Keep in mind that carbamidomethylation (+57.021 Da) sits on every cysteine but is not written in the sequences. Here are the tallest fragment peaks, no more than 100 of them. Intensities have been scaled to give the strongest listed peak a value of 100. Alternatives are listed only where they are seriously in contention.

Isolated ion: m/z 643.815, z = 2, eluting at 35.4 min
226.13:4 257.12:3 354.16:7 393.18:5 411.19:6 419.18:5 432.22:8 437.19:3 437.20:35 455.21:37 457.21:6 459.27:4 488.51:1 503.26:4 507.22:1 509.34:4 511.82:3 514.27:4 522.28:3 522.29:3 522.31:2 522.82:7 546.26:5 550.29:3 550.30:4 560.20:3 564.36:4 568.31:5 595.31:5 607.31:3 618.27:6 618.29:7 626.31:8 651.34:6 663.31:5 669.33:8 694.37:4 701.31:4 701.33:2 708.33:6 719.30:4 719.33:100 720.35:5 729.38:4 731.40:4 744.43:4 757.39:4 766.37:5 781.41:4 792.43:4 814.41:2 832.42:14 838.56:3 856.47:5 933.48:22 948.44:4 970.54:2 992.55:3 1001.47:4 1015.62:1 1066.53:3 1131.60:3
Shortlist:
1) [-17.0265]-QLETITDAEQR (very strong, 99%)
PTMs: cyclisation to pyroglutamate on the N-terminus; Backbone bonds with an ion: 6 of 10; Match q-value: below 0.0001; From protein: HEAT repeat domain-containing protein (CCNA_02636, A0A0H3CB19); Organism: Caulobacter vibrioides; Precursor neutral mass: 1285.615 Da
Peak labels:
b3: 354.16
y3: 432.22
b4-H2O: 437.20
b4: 455.21
y4: 503.26
b5-H2O: 550.29
y5: 618.29
b6-H2O: 651.34
b6: 669.33
y6-H2O: 701.33
y6: 719.33
b7-H2O: 766.37
y7-H2O: 814.41
y7: 832.42
y8: 933.48

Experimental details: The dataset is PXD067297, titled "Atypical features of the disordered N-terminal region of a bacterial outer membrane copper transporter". Organism(s): Caulobacter vibrioides NA1000. Experimental condition: strain: NA1000; medium: PYE. Peptides were produced with trypsin as the protease. Instrument used: timsTOF Pro.